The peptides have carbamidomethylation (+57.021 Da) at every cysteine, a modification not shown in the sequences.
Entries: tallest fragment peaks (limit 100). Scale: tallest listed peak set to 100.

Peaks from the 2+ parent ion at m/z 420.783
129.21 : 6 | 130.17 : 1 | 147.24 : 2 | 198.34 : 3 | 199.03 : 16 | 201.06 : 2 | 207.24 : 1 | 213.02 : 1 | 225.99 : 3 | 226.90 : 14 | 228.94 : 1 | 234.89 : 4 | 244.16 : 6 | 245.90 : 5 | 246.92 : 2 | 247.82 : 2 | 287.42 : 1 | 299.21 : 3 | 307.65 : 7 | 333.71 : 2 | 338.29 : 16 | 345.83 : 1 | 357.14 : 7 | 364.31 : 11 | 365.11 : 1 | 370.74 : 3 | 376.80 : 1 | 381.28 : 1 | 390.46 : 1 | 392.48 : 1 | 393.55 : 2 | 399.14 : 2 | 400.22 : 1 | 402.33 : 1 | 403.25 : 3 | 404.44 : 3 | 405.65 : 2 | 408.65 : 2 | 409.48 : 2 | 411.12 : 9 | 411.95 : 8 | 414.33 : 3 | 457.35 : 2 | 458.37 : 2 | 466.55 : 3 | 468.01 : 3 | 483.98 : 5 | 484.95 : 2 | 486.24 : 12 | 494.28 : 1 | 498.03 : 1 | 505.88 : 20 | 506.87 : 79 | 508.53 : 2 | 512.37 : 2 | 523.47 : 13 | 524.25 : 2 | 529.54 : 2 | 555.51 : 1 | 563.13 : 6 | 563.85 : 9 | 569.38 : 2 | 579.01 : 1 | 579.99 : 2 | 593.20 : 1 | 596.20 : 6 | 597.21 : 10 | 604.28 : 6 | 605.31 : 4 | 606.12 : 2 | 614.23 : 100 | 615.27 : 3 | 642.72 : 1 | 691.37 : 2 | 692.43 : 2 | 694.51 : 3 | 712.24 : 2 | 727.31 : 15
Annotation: 199.03 -> a2, 225.99 -> y2-18, 226.90 -> b2 or y2-17, 244.16 -> y2, 338.29 -> b3-17, 357.14 -> y3, 364.31 -> y6^2, 486.24 -> y4, 596.20 -> y5-18, 597.21 -> b5, 614.23 -> y5, 615.27 -> y5 isotope, 694.51 -> b6, 727.31 -> y6
Best candidate: IIKELPK
Assignment confidence: 0.99
Runners-up: none close
Modified residues: none
Protein: ATP-dependent RNA helicase CshA (C8U37_11537, A0A2T5IGJ4)
Residues: 171-177
Measured neutral mass: 839.551 Da
Residues whose order the peaks leave open: none

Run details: The sample analysed here came from Trichococcus patagoniensis. Cells lysed by French press; 40 µg protein run briefly on SDS gel, Coomassie stained, reduced and carbamidomethylated, cut into 4 slices, in-gel trypsin digestion; nanoLC–LTQ-Orbitrap XL MS/MS. Experimental condition: strain: DSM 18806T; material: cells; treatment: growth at 0 °C; extract: French press lysate, in-gel tryptic digest; fraction: gel slice c. Digested with trypsin. Spectra were acquired by CID fragmentation. Fragments were measured at unit resolution, so match them within 0.5 m/z.